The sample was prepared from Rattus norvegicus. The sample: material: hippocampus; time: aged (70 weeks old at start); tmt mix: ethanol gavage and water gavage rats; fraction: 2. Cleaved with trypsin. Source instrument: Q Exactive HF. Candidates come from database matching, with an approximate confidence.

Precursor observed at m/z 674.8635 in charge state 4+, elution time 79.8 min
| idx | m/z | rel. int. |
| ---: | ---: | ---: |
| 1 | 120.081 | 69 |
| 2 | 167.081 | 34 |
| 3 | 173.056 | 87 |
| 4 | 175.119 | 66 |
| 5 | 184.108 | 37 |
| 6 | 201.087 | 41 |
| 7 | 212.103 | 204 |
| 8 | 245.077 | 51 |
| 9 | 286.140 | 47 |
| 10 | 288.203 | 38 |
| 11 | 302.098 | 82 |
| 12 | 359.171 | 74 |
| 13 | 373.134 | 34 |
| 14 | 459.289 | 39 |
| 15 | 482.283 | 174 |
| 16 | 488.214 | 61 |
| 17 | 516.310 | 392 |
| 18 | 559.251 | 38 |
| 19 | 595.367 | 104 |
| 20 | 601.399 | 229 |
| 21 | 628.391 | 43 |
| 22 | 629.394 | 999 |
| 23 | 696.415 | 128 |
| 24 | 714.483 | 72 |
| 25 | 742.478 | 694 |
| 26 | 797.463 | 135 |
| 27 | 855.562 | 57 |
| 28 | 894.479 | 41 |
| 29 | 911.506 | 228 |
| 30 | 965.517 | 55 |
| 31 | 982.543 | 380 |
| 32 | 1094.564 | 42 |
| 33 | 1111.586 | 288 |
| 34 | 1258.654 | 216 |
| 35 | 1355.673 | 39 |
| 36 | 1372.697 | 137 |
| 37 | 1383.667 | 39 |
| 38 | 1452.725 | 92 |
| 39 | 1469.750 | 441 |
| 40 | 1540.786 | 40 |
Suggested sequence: (tmtpro)-PGGLLLGDEAPNFEANTTIGHIR
Probability correct: 99%
Alternatives: none
Elemental formula: C113[13C]7H191N31[15N]2O37 | Precursor mass error: -0.2 ppm | Cleavages seen: 18 of 22 | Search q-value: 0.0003 | From protein: Peroxiredoxin-6 (Prdx6, O35244) | Position in protein: 2-24 | Species: Rattus norvegicus | Precursor neutral mass: 2695.425 Da | Order not shown by the fragments: P1-G2, G7-E9, G20-H21
Assignments:
175.119  y1
288.203  y2
482.283  y4
595.367  y5
696.415  y6
797.463  y7
911.506  y8
982.543  y9
1111.586  y10
1258.654  y11
1372.697  y12
1469.750  y13
1540.786  y14
459.289  b2
516.310  b3
629.394  b4
742.478  b5
855.562  b6
894.479  y8-NH3
965.517  y9-NH3
1094.564  y10-NH3
1355.673  y12-NH3
1452.725  y13-NH3
601.399  a4
714.483  a5
173.056  internal GD
184.108  internal PN-CO
201.087  internal EA
212.103  internal PN
245.077  internal DE
286.140  internal LGD
302.098  internal GDE
359.171  internal PNF
373.134  internal GDEA
488.214  internal PNFE
559.251  internal PNFEA
120.081  F immonium